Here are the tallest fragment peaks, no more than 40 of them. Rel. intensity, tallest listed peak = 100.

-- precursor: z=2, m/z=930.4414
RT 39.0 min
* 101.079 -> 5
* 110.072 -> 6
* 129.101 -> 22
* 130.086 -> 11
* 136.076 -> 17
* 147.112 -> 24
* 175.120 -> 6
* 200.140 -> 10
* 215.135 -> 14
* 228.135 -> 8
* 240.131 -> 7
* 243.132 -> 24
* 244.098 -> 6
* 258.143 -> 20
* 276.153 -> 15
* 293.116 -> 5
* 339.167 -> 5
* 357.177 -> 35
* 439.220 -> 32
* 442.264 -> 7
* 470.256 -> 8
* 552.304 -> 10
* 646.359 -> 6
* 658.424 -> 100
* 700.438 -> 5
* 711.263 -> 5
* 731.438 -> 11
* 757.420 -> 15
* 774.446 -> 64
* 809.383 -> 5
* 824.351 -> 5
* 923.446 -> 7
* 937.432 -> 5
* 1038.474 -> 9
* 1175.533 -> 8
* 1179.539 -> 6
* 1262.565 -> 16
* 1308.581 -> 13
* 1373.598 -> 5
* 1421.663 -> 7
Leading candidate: IENLQSHDNQEIYEK
Confidence in the match: 99%
Not ruled out: n/a
Modified residues: none
Formula: C79H122N22O30
Mass error: -0.8 ppm
Backbone bonds with an ion: 12 of 14
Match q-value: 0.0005
From protein: Importin subunit alpha (KY290_026121, A0ABQ7UVJ3)
Organism: Solanum tuberosum
Order not shown by the fragments: I1-E2, N9-Q10
Annotation: 110.072: imm. H; 129.101: y(1)-18; 130.086: y(1)-17; 136.076: imm. Y; 147.112: y(1); 200.140: internal NL-28; 215.135: a(2); 228.135: internal NL; 243.132: b(2); 258.143: y(2)-18; 276.153: y(2); 339.167: b(3)-18; 357.177: b(3); 439.220: y(3); 442.264: a(4); 470.256: b(4); 552.304: y(4); 809.383: y(13)(2+); 923.446: y(7); 937.432: b(8); 1038.474: y(8); 1175.533: y(9); 1179.539: b(10); 1262.565: y(10); 1308.581: b(11); 1373.598: y(11)-17; 1421.663: b(12)

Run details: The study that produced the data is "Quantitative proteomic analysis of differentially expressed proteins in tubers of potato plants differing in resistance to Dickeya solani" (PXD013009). The biological source of the sample is Solanum tuberosum. Conditions of this sample: material: tuber tissue. Peptides were produced with trypsin as the protease. Acquisition instrument: Q Exactive.